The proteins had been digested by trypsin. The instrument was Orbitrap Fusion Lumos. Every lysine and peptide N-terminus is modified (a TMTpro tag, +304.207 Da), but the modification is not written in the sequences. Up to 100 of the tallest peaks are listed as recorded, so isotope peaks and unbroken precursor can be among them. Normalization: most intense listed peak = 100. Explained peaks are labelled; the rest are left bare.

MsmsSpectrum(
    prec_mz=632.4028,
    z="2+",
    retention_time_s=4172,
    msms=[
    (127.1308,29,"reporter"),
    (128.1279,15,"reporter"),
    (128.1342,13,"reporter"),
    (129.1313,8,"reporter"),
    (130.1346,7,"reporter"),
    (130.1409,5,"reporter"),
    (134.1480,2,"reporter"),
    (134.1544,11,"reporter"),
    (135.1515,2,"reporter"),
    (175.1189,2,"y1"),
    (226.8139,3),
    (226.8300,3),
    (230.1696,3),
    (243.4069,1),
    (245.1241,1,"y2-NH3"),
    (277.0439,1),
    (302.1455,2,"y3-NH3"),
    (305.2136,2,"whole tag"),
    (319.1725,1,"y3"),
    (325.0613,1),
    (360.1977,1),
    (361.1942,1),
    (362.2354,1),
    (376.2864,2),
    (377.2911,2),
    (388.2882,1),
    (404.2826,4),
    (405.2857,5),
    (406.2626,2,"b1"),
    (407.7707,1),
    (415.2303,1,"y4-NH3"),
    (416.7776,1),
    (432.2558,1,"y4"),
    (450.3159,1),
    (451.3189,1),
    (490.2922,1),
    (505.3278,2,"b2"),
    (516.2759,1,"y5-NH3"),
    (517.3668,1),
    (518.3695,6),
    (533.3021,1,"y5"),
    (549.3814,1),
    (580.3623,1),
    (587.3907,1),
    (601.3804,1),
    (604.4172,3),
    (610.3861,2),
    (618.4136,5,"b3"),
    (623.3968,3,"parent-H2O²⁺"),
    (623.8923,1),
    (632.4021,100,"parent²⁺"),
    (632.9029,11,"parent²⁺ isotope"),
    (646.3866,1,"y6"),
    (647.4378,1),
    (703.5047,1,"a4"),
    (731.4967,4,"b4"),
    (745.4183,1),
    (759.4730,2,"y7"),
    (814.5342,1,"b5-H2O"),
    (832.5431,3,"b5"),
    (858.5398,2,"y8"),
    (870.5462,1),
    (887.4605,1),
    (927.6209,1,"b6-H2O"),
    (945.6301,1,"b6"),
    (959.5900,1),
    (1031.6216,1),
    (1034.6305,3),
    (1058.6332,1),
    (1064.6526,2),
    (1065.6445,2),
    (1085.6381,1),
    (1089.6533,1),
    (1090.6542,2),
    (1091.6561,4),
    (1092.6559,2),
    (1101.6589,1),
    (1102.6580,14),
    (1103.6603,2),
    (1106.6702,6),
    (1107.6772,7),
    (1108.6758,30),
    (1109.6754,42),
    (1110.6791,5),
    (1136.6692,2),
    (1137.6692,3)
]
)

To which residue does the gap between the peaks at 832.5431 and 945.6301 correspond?
The gap equals 113.0870 and corresponds to leucine or isoleucine (L/I), which has a residue mass of 113.0841.

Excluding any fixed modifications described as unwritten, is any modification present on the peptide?
None to report.

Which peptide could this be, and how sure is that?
{"TVLITLGSR": "very high"}

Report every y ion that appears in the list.
y1, y3, y4, y5, y6, y7 and y8.

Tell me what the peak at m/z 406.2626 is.
m/z 406.2626 is assigned as b1, that is, the first residue (T), charge 1+.

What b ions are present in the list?
b1, b2, b3, b4, b5 and b6.

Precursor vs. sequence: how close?
Using the theoretical m/z of 632.4014, one obtains an error of +2.2 ppm.